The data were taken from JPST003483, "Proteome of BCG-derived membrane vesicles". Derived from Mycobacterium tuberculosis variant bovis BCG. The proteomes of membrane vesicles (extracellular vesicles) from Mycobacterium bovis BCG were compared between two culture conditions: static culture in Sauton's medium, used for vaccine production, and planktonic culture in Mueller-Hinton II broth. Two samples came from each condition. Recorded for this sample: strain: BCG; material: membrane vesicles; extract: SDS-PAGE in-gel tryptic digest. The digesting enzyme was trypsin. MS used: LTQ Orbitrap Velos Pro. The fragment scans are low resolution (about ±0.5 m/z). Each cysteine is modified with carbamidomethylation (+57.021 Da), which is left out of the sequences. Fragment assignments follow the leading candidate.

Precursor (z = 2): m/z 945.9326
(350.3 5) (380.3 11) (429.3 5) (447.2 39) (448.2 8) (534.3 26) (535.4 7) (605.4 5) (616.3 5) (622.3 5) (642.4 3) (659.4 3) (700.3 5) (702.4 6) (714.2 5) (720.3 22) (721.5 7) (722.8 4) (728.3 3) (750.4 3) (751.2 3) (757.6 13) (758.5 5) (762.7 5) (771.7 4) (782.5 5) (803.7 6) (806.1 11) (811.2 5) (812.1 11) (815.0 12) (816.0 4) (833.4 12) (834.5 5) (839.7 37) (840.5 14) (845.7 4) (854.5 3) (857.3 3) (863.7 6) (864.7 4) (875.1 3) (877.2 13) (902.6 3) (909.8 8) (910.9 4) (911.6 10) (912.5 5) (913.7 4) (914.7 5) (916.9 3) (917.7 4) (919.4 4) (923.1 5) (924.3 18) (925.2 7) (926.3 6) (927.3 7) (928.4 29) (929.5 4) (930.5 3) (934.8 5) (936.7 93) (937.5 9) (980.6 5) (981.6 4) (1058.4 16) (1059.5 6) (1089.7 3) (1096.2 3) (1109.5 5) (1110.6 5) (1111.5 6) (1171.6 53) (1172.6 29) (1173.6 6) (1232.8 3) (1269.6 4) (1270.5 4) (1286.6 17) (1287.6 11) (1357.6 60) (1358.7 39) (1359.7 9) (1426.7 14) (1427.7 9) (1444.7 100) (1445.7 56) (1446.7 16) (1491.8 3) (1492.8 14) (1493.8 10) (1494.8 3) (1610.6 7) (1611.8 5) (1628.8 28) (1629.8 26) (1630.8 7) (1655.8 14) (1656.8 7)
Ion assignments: y3+ +SPF = 350.3, y4+ +P = 447.2, y5+ +S = 534.3, y6+ +A = 605.4, y7+ +D = 720.3, y8+ +I = 833.4, y9+ +F = 980.6, y10+ +E = 1109.5, y11+ +C = 1269.6, b7+ = 622.3, b8+ +C = 782.5, b10+ +EF = 1058.4, b11+ +I = 1171.6, b12+ +D = 1286.6, b13+ +A = 1357.6, b14+ +S = 1444.7, b16+ +PS = 1628.8, b16++ = 815.0, y4-H2O+ = 429.3, y7-H2O+ = 702.4, b14-H2O+ = 1426.7, b16-H2O++ = 806.1, precursor-H2O++ = 936.7, y4+ isotope = 448.2, y5+ isotope = 535.4, y7+ isotope = 721.5, y8+ isotope = 834.5, b10+ isotope = 1059.5, b11+ isotope = 1172.6, y11+ isotope = 1270.5, b12+ isotope = 1287.6, b13+ isotope = 1358.7, b14-H2O+ isotope = 1427.7, b14+ isotope = 1445.7
Best match: AATAHGLCEFIDASPSPF
Conf.: 99%
Next best: none in contention
Chemical formula: C84H123N21O27S | Precursor error: -5.9 ppm | Intensity explained: 60% | Backbone bonds with an ion: 10 of 17 | Precursor neutral mass: 1889.851 Da | Peptide ends: one end was not made by the enzyme | Stretches of unproven order: A1-L7, P17-F18